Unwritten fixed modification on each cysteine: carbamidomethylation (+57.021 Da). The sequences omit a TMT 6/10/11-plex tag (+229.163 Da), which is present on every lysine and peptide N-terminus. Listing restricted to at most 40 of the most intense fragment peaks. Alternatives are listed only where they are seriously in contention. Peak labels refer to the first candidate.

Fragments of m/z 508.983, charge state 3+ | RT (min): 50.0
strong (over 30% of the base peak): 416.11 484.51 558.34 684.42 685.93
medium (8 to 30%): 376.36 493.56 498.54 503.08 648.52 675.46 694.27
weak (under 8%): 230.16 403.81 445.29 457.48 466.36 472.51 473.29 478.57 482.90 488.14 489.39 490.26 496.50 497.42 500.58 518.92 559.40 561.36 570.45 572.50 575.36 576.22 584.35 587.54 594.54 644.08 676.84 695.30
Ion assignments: [(376.36, "y1"), (484.51, "y4^2"), (570.45, "y6^2"), (558.34, "b4"), (575.36, "b7^2"), (503.08, "prec-18^3"), (559.40, "b4 13C")]
Ranking:
- GVGDSFKK	30%

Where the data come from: Biological source: Homo sapiens. Sample conditions: run type: fraction series; material: hiPSC-derived pancreatic endocrine cells and adult pancreatic islets (mixed in TMT pool); extract: basic pH reversed-phase peptide fraction. enzyme=trypsin. Recorded with CID fragmentation (instrument: Orbitrap Fusion). Fragment masses are of low resolution, good to about 0.5 m/z.